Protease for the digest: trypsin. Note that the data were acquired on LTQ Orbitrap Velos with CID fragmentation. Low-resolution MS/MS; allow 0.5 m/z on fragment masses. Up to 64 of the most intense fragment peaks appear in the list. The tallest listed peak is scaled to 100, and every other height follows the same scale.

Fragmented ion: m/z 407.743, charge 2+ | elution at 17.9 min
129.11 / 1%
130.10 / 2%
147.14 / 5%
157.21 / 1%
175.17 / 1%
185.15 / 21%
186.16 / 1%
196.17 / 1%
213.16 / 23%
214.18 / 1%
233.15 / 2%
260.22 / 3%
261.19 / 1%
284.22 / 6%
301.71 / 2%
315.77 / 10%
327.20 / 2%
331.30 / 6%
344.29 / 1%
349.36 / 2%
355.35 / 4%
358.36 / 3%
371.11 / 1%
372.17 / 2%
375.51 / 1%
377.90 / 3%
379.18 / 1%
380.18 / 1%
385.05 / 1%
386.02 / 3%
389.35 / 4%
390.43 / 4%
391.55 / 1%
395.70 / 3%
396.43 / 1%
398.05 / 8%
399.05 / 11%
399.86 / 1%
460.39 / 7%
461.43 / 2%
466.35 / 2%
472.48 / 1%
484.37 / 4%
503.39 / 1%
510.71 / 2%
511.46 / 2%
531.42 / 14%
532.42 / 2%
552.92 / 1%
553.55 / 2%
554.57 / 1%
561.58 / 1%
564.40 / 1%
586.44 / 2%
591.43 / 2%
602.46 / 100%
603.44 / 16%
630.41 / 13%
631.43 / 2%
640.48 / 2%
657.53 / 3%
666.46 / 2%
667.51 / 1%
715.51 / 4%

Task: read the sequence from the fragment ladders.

Precursor m/z 407.743 at 2+ works out to 813.471 Da neutral mass.

y series read C-terminus first; origin at water plus a proton (19.018):
y ion 331.30: +312.28 = tentatively R + R
y ion 460.39: +129.09 = E
y ion 531.42: +71.03 = A
y ion 602.46: +71.04 = A
y ion 715.51: +113.05 = L/I
Subtracting the last y ion from MH+: 98.97 = V

b series, reading in from the N-terminus, initial value a proton (1.007):
b2 213.16: +212.15 = a gap that could be D + P, or L/I + V
b3 284.22: +71.06 = A
b4 355.35: +71.13 = A
b5 484.37: +129.02 = E
Gap from the last b ion to MH+ - H2O: 312.10 = tentatively R + R

Combined: VLAAE[312.28]. These steps give only the mass of each gap. L stands for leucine or isoleucine, which have the same mass.

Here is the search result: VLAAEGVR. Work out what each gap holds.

- GVR: calculated 312.191, observed 312.28
Whole peptide: calculated 813.471 Da, measured 813.471.

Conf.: confident, 99%
Marked peaks: 602.46 -> y6; 213.16 -> b2; 185.15 -> a2; 603.44 -> y6 isotope; 531.42 -> y5; 399.05 -> prec-H2O++; 460.39 -> y4; 284.22 -> b3; 331.30 -> y3; 715.51 -> y7; 484.37 -> b5; 355.35 -> b4; 358.36 -> y7++; 532.42 -> y5 isotope; 461.43 -> y4 isotope